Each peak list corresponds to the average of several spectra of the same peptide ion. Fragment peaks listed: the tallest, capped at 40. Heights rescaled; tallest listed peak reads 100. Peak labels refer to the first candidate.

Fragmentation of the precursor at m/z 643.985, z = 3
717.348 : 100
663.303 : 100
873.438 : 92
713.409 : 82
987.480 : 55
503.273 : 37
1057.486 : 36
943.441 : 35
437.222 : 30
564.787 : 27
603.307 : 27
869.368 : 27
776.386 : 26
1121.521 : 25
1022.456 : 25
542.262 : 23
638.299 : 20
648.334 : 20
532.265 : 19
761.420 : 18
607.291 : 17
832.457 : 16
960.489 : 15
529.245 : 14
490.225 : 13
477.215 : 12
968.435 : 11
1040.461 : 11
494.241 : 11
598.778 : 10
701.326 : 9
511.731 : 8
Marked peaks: 717.348 [b6], 663.303 [y5], 873.438 [y7], 987.480 [y8], 1057.486 [b9], 943.441 [b8], 437.222 [y7++], 603.307 [b5], 776.386 [y6], 638.299 [prec-NH3+++], 532.265 [y4], 607.291 [y10++], 529.245 [b9++], 490.225 [b4], 1040.461 [b9-NH3], 494.241 [y8++], 598.778 [y10-NH3++]
Possible identities:
#1 KTMEINPENPIMDELR: 0.99
Mods: none
Bonds covered: 8 of 15
Order not shown by the fragments: K1-E4, P7-E8, D13-R16

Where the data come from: Sample origin: Zea mays. Spectra were acquired by CID fragmentation.